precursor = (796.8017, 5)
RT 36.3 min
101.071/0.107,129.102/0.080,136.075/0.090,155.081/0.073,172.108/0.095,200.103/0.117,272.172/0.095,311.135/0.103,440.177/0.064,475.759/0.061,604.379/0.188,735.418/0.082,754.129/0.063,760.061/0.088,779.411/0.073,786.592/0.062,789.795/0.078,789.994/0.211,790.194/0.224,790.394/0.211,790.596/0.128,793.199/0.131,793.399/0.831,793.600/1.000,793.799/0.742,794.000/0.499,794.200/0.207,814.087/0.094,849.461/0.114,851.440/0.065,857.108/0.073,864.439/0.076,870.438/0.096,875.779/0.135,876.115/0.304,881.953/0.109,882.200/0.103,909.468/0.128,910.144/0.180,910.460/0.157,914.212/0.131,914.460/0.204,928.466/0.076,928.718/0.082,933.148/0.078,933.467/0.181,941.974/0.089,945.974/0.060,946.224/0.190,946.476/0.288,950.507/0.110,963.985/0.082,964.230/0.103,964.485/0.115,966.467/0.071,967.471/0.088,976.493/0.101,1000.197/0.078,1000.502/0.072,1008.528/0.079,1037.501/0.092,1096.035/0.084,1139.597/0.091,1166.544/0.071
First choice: QAQEAVREAAEATGQYYVNHRWLGGMLTNMSTIRK, fairly confident, 90%
Formula: C171H271N53O53S2
Precursor mass error: +3.5 ppm
Intensity explained: 56%
Bonds covered: 10 of 34
From protein: Small ribosomal subunit protein uS2 (rpsB, B2UPX6)
Taxon: Akkermansia muciniphila
Neutral mass: 3978.972 Da
Fragment assignments: 793.600 [p-NH3⁵⁺ iso1], 793.399 [p-NH3⁵⁺], 793.799 [p-NH3⁵⁺ iso2], 794.000 [p-NH3⁵⁺ iso3], 876.115 [y22³⁺ iso1], 604.379 [y5], 910.460 [b24³⁺], 875.779 [y22³⁺], 793.199 [p-H2O⁵⁺], 909.468 [y23³⁺], 200.103 [b2], 849.461 [y7], 950.507 [y8], 101.071 [a1], 311.135 [b3-NH3], 172.108 [a2], 814.087 [y20³⁺], 1037.501 [b10-NH3], 136.075 [Imm-Y], 735.418 [y6], 129.102 [y1-H2O], 933.148 [y24³⁺], 1166.544 [b11-NH3], 966.467 [b9-NH3], 440.177 [b4-NH3], 475.759 [y8²⁺]

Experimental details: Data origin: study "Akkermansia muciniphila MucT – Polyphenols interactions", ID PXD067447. The biological source of the sample is Akkermansia muciniphila ATCC BAA-835. Conditions of this sample: strain: MucT (ATCC BAA-835); material: cells; medium: basal medium; treatment: vehicle control; time: 21 h. The protease used was trypsin. Run on Orbitrap Exploris 480, fragmented with HCD.